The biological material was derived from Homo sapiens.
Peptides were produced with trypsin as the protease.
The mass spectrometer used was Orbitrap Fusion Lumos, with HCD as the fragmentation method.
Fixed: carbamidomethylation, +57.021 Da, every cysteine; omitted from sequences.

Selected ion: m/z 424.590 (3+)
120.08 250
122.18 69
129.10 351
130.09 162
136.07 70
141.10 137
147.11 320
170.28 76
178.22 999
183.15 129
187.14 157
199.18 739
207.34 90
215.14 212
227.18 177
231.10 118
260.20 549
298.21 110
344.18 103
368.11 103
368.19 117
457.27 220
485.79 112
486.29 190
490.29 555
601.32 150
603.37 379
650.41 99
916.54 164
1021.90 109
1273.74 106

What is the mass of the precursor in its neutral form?
1270.748 Da. Working: subtract the proton mass 1.00728 from the m/z, then multiply by 3.

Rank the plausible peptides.
LLEAK(+114.04)ITELK - confident

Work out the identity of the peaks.
147.11 y1+ | 260.20 y2+ | 490.29 y4+ | 603.37 y5+ | 916.54 y7+ | 227.18 b2+ | 129.10 y1-H2O+ | 130.09 y1-NH3+ | 199.18 a2+ | 187.14 int(IT-CO) | 215.14 int(IT) | 231.10 int(TE) | 344.18 int(ITE) | 457.27 int(K(+114.04)IT)

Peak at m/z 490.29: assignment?
The m/z 490.29 peak is y4+, meaning the last 4 residues (TELK), charge 1+.